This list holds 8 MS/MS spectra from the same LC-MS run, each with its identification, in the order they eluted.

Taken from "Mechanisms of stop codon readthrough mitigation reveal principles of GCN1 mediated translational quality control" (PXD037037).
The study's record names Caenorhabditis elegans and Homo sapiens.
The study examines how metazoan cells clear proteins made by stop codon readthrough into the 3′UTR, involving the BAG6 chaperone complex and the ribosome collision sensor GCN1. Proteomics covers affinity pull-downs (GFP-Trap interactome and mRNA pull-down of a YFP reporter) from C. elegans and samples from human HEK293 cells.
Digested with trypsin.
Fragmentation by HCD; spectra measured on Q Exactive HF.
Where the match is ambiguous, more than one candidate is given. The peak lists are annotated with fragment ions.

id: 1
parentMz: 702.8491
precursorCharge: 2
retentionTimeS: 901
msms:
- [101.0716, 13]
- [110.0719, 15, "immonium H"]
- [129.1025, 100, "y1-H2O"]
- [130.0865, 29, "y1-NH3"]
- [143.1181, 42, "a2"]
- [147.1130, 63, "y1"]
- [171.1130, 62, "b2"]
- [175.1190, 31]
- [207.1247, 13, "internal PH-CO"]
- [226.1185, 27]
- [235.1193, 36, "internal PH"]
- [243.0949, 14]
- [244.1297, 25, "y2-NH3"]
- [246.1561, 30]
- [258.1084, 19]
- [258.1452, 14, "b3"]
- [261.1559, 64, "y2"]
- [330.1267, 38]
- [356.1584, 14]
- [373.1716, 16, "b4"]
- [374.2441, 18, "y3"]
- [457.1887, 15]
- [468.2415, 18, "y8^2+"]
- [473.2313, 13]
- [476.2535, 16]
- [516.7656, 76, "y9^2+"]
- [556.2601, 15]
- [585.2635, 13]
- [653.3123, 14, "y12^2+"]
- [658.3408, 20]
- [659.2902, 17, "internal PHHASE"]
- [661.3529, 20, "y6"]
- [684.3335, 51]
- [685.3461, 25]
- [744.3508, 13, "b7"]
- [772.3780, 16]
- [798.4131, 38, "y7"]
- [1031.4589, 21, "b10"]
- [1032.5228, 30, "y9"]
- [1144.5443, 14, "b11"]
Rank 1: VASDPHHASEINK [99%]
Modified residues: none | Calculated mass: 1403.6793 Da | Matched intensity: 67% | Protein's organism: Caenorhabditis elegans | Observed mass: 1403.684 Da

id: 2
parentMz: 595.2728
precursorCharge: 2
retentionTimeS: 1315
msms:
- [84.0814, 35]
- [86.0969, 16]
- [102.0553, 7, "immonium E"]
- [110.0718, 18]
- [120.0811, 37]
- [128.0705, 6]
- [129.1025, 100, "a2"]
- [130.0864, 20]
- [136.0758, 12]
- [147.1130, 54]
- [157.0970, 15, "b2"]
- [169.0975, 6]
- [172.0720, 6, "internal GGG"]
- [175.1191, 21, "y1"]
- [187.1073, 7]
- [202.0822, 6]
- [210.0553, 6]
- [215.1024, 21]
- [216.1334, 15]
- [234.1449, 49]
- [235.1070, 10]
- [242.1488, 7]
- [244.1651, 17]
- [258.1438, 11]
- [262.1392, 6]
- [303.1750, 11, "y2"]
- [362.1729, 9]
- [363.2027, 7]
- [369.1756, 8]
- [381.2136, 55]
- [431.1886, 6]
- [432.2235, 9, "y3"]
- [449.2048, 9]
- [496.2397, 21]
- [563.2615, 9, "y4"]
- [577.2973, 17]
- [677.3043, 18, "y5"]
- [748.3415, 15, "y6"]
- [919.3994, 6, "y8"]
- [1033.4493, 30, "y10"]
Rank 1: GVGGGNANMEQR [99%]
Modified residues: none | Calculated mass: 1188.5306 Da | Matched intensity: 33% | Protein's organism: Caenorhabditis elegans | Observed mass: 1188.531 Da

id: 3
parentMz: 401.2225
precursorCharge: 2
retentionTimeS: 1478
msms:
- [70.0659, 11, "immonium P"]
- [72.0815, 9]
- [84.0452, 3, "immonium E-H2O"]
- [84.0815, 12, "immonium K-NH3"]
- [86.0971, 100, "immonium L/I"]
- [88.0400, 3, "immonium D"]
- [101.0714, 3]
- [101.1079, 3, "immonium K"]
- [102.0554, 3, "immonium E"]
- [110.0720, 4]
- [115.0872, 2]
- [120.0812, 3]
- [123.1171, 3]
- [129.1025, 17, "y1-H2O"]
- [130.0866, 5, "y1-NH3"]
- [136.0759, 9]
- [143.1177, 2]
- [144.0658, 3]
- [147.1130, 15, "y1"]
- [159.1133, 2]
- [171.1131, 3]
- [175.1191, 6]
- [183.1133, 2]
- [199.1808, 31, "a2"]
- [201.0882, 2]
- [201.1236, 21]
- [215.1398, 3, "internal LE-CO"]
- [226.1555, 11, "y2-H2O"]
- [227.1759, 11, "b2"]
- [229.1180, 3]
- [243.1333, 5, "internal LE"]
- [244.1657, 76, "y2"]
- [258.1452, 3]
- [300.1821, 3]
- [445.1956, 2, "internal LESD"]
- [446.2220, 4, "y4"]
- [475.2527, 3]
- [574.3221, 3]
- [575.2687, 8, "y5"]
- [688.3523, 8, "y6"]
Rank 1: ILESDPK [95%]
Modified residues: none | Calculated mass: 800.4280 Da | Matched intensity: 79% | Observed mass: 800.430 Da

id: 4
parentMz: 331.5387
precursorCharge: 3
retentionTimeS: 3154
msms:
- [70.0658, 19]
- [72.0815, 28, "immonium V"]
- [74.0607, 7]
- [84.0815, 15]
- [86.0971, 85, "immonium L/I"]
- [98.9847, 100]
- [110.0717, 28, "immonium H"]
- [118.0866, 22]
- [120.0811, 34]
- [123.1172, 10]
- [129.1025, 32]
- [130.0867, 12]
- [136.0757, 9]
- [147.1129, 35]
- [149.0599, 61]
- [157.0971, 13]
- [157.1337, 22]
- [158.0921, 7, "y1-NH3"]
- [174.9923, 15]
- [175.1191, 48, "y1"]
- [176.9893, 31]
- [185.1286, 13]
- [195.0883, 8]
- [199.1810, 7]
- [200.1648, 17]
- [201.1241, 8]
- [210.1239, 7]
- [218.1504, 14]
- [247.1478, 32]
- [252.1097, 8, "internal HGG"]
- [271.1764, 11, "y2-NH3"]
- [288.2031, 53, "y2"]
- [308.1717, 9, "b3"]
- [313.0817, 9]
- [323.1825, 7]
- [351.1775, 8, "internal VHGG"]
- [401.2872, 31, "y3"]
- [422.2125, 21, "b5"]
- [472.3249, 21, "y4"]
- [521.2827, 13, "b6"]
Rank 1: AVHGGVALLR [99%]
Modified residues: none | Calculated mass: 991.5927 Da | Matched intensity: 40% | Observed mass: 991.594 Da

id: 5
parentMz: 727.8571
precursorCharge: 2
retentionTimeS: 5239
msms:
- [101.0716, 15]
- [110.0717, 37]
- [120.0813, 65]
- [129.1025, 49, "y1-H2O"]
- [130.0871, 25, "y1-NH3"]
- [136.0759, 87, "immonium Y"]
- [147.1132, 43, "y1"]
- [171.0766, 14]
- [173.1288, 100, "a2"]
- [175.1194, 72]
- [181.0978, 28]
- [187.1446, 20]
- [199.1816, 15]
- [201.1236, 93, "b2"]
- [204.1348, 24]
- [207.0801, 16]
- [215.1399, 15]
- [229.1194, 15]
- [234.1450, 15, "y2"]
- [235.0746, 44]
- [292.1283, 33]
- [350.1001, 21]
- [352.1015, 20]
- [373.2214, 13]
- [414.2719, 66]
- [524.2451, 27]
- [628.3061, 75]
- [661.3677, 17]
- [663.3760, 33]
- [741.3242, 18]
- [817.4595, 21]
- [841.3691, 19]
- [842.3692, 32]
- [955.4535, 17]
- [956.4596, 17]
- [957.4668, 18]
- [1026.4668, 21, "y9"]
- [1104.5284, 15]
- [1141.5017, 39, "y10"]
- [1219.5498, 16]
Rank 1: SLIDGSENYEISK [90%]
Modified residues: none | Calculated mass: 1453.6937 Da | Matched intensity: 36% | Protein's organism: Caenorhabditis elegans | Observed mass: 1453.700 Da

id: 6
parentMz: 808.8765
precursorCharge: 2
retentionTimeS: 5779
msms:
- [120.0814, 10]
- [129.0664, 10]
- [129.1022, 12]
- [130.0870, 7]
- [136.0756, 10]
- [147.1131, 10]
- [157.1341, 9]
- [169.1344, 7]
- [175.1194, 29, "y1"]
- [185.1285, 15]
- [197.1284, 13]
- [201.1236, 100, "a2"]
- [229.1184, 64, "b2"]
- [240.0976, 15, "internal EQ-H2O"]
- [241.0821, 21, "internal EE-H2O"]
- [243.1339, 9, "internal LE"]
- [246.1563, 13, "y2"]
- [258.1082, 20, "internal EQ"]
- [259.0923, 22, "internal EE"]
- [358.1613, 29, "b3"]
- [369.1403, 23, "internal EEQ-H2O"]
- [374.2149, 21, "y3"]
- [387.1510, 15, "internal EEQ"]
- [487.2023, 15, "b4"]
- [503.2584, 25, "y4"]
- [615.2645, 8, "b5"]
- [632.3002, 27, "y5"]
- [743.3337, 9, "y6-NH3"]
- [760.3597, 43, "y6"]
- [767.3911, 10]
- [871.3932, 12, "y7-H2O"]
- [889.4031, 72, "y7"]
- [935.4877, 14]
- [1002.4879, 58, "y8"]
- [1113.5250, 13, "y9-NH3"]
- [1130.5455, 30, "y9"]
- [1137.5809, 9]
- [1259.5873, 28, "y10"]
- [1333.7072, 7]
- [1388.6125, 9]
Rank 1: DLEEQLEQEEQAR [99%]
Modified residues: none | Calculated mass: 1615.7326 Da | Matched intensity: 83% | Protein's organism: Caenorhabditis elegans | Observed mass: 1615.738 Da

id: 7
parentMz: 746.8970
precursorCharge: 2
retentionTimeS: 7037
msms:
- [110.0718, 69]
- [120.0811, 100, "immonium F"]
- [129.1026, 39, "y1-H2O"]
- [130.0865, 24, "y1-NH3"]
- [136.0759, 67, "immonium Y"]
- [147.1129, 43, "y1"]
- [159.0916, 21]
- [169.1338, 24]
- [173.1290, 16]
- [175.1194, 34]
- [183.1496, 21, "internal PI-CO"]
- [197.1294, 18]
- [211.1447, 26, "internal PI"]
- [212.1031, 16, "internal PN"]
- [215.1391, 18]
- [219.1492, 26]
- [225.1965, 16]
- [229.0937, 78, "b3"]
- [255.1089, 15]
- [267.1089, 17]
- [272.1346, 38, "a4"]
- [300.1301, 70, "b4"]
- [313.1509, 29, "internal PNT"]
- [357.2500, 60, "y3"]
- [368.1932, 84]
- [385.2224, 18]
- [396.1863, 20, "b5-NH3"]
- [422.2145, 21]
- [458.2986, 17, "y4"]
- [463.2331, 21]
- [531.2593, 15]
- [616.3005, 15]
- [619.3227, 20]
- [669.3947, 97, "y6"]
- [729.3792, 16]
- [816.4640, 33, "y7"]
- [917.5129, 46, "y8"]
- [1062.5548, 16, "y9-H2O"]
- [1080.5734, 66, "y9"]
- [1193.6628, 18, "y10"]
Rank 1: GGNALYTFPNTPIK [99%]
Modified residues: none | Calculated mass: 1491.7722 Da | Matched intensity: 66% | Protein's organism: Caenorhabditis elegans | Observed mass: 1491.779 Da

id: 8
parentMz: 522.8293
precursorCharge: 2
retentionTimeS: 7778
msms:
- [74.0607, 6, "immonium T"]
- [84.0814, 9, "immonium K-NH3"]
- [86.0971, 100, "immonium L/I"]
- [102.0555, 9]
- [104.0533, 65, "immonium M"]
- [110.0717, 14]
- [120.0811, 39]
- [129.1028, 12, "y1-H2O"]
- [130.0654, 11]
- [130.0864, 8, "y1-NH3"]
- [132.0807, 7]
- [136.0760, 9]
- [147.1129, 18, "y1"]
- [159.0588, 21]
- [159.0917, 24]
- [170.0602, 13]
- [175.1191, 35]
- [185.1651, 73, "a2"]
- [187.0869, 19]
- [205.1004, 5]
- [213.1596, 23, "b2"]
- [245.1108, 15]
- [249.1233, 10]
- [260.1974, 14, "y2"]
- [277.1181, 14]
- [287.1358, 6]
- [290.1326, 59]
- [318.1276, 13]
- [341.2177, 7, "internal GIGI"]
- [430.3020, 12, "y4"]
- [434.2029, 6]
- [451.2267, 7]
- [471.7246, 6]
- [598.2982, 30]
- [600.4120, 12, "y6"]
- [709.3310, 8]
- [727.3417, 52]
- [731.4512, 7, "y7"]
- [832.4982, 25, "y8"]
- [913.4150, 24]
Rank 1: IVTMGIGILK [99%]
Modified residues: none | Calculated mass: 1043.6413 Da | Matched intensity: 46% | Protein's organism: Caenorhabditis elegans | Observed mass: 1043.644 Da